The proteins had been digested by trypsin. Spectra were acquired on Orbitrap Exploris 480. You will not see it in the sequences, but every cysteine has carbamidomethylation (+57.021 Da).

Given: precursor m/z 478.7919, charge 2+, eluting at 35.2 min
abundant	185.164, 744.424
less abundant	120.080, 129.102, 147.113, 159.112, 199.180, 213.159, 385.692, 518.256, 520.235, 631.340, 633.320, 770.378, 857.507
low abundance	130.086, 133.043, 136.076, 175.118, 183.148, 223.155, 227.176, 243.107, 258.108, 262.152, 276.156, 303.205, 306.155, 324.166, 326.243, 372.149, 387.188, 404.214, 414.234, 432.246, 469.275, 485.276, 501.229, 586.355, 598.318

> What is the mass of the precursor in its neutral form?
955.569 Da, from (m/z − 1.00728) × 2.

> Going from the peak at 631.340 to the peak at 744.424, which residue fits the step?
With a residue mass of 113.084, leucine or isoleucine (L/I) matches the gap of 113.084.

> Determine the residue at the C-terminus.
Lysine, i.e. K.

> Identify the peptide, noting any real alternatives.
- VLLINQEK (confidence 99%)

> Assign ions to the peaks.
y_1-H2O (129.102); y_1-NH3 (130.086); y_1 (147.113); a_2 (185.164); int. LL-CO (199.180); b_2 (213.159); int. LL (227.176); int. NQ (243.107); int. QE (258.108); y_2 (276.156); b_3 (326.243); int. NQE (372.149); y_3-NH3 (387.188); y_3 (404.214); int. LINQ (469.275); y_4-NH3 (501.229); y_4 (518.256); y_5 (631.340); y_6 (744.424); y_7 (857.507)

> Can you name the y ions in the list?
y1, y2, y3, y4, y5, y6 and y7.

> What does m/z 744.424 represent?
m/z 744.424, ion y_6, the last 6 residues (LINQEK), charge 1+.

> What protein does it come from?
trypsin (A0A8C4NXA2), residues 488 to 495; it is shared, with other genes numbering 1.